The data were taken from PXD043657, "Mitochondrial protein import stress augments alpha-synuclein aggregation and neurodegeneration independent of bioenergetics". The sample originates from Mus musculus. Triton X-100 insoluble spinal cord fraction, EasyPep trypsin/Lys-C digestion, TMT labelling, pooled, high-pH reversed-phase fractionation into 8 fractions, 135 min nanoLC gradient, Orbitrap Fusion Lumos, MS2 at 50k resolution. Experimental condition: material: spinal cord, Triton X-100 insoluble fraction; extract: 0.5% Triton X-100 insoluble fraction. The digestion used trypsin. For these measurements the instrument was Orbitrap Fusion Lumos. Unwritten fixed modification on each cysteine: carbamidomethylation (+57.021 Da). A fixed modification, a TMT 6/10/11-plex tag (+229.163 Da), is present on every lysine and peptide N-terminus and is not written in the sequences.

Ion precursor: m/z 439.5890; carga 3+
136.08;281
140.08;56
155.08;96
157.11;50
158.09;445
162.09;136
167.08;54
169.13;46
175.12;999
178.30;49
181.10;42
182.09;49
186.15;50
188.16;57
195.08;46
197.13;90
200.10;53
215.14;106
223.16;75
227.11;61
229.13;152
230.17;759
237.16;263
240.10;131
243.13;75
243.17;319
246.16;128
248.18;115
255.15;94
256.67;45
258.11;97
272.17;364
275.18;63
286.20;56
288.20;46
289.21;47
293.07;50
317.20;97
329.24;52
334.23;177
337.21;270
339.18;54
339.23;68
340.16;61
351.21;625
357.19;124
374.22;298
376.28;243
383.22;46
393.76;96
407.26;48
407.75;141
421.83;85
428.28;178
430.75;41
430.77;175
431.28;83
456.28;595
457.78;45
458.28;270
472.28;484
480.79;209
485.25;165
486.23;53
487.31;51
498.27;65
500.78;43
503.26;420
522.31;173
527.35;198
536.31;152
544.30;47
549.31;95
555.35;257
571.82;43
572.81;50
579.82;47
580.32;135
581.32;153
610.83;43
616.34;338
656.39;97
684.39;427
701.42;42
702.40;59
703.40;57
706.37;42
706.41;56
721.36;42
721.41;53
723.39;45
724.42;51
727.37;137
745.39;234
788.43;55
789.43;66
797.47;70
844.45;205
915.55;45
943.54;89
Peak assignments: 175.12 is y1 +R; 246.16 is y2 +A; 374.22 is y3 +Q; 503.26 is y4 +E; 616.34 is y5 +I; 745.39 is y6 +E; 844.45 is y7 +V; 500.78 is y8++ +R; 317.20 is b1 +S; 237.16 is b2++ +R; 701.42 is b4 +VE; 351.21 is b4++; 407.75 is b5++ +I; 943.54 is b6 +E; 472.28 is b6++; 536.31 is b7++ +Q; 571.82 is b8++ +A; 157.11 is y1-H2O; 158.09 is y1-NH3; 229.13 is y2-NH3; 357.19 is y3-NH3; 485.25 is y4-H2O; 486.23 is y4-NH3; 727.37 is y6-H2O; 456.28 is b2-NH3; 555.35 is b3-NH3; 684.39 is b4-NH3; 797.47 is b5-NH3; 289.21 is a1; 915.55 is a6; 200.10 is QA internal; 215.14 is EI-CO internal; 240.10 is EQ-H2O internal; 243.13 is EI internal; 258.11 is EQ internal; 230.17 is whole tag
ID: SRVEIEQAR
Confidence: 99%
Could also be: n/a
Backbone bonds with an ion: 8 of 8; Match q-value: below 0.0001; Order not fixed by the main ion series: none